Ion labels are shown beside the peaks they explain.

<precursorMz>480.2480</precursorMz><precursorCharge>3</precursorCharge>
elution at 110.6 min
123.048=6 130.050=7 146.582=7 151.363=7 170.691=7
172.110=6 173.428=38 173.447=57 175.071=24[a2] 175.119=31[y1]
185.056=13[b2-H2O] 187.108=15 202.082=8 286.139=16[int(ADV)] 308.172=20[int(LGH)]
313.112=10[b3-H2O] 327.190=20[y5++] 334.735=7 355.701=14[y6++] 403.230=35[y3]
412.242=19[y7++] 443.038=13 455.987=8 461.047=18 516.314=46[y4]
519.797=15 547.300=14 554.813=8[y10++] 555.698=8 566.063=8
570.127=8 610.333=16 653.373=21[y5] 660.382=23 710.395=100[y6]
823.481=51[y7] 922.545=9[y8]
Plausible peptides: {"DSQADVLGHILDR": "99%"}
Modified residues: none | Chemical formula: C60H99N19O22 | Error: +0.7 ppm | Backbone bonds with an ion: 8 of 12 | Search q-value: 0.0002 | Observed mass: 1437.722 Da | Order taken from the database: D1-Q3, A4-D5, L11-D12

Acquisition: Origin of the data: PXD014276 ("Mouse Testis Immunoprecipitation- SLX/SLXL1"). Organism of origin: Mus musculus. The sample: material: testis lysate; treatment: SLX/SLXL1 antibody immunoprecipitation. Enzymatic digestion was performed using trypsin. The method of fragmentation was HCD.